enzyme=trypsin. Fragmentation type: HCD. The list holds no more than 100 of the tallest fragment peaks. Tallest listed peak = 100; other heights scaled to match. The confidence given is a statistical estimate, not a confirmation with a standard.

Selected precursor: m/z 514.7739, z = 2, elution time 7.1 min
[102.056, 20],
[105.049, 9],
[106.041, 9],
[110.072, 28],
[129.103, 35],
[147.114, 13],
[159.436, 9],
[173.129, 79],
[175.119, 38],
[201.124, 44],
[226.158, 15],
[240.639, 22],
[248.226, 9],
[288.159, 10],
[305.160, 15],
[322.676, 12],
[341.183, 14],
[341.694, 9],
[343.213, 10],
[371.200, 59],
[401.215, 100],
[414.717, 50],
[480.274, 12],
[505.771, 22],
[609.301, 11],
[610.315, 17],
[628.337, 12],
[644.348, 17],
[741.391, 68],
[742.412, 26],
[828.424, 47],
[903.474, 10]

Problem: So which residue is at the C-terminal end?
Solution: Residue: arginine (R).

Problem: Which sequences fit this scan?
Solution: SLSPKDPER
Match confidence: 0.99

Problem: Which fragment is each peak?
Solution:
401.215	y3
173.129	a2
741.391	y6
371.200	y6(2+)
414.717	y7(2+)
828.424	y7
201.124	b2
175.119	y1
505.771	prec-H2O(2+)
102.056	immonium E
610.315	b6-H2O
644.348	y5
226.158	internal-PK
341.183	internal-PKD
628.337	b6
322.676	y5(2+)
288.159	b3

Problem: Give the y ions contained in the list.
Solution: y1, y3, y5, y6 and y7.